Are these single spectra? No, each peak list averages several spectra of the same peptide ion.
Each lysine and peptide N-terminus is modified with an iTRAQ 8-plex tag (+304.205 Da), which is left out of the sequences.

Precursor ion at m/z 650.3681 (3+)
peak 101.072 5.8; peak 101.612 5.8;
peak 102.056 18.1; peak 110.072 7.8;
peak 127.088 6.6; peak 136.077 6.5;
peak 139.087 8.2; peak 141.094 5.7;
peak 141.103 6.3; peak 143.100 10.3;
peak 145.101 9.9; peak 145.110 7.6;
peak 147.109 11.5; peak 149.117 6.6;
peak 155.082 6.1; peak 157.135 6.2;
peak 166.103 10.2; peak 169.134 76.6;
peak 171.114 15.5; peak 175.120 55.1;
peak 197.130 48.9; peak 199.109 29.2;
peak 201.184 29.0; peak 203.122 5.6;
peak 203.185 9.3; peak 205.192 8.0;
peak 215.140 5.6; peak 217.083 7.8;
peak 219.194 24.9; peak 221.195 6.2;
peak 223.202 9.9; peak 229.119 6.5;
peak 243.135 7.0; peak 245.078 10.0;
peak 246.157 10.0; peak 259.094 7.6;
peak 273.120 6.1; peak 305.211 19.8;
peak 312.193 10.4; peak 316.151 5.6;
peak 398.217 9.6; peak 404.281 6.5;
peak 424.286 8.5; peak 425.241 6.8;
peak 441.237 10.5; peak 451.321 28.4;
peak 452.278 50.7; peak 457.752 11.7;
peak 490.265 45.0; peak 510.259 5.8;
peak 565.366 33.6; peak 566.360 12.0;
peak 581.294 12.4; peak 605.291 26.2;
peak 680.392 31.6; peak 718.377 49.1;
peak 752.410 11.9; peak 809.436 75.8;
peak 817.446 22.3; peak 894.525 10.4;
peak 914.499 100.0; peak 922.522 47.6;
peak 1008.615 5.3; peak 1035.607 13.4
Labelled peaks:
  175.12 y1 +R
  490.27 y4 +SLD
  605.29 y5 +D
  718.38 y6 +I
  817.45 y7 +V
  914.50 y8 +P
  457.75 y8(2+)
  452.28 b1 +F
  565.37 b2 +I
  680.39 b3 +N(deam)
  809.44 b4 +E
  922.52 b5 +L
  1035.61 b6 +L
  273.12 y2-17
  424.29 a1
  894.53 a5
  169.13 internal PV-28
  197.13 internal PV
  215.14 internal EL-28
  217.08 internal N(deam)E-28
  229.12 internal IN(deam)
  243.14 internal EL
  245.08 internal N(deam)E
  316.15 internal IDS
  425.24 internal PVID
  102.06 E immonium
  305.21 tag ion
  566.36 b2 M+1
Best hit: FIN(deam)ELLPVIDSLDR (confidence 99%)
Cleavages seen: 11 of 13
From protein: Protein GrpE (grpE, P09372)
Location: 91-104
Order not shown by the fragments: S11-D13

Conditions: The material is from Escherichia coli. Fragmentation method: HCD.